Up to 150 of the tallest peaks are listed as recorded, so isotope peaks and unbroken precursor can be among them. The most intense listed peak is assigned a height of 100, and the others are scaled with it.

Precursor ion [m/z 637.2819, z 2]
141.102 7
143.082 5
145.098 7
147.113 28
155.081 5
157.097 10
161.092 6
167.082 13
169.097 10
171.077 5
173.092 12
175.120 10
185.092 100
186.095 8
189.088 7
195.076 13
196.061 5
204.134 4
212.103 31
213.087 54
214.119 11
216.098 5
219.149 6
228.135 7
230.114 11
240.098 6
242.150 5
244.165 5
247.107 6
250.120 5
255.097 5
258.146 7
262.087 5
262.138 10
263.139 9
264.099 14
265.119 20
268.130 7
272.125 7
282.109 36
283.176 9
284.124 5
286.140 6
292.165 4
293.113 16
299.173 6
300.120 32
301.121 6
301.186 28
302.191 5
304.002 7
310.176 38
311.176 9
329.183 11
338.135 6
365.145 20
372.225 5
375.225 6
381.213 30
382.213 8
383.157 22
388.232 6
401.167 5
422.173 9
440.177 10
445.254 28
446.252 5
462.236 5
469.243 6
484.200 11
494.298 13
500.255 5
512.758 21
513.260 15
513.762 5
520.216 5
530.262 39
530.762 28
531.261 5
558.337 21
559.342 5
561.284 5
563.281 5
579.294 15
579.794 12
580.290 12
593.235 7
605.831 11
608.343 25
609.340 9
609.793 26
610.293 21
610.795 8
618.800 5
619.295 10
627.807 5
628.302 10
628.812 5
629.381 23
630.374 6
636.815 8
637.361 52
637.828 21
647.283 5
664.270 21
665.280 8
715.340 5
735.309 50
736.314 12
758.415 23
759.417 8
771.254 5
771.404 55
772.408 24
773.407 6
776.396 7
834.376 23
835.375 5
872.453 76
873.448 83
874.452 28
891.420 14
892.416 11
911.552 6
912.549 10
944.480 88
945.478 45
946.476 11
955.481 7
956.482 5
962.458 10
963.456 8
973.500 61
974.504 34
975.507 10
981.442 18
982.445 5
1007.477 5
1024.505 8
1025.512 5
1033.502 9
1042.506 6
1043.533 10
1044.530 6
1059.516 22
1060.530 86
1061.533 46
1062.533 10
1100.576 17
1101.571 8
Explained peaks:
175.12 → y1
593.24 → y4
664.27 → y5
735.31 → y6
834.38 → y7
981.44 → y8
293.11 → b2
440.18 → b3
422.17 → b3-H2O
265.12 → a2
736.31 → y6 isotope
835.38 → y7 isotope
982.45 → y8 isotope
Hits: {"EYFVAAEEC[Carbamidomethyl]R": "90%"}
Modified residues: carbamidomethylation on C9
Monoisotopic mass: 1272.5445 Da
Mass error: +3.7 ppm
Intensity explained: 9%
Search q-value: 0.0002
Source protein: procollagen-proline 3-dioxygenase (P3H1, A4FUY3)
Location: 234-243
Observed mass: 1272.549 Da
Likely interfering peptide: DPSTTYNLAYK [z=2] - y1 147.11, b2 213.09, b3 300.12, y2 310.18, y3 381.21, b4 401.17, y4 494.30, y5 608.34, b6 665.28, y6 771.40, y7 872.45, y8 973.50, y9 1060.53

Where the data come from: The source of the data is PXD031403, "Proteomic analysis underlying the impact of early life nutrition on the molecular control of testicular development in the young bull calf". organism=Bos taurus. Experimental condition: material: testes parenchyma. Peptides were generated by digestion with trypsin. MS/MS on Q Exactive, fragmentation by HCD.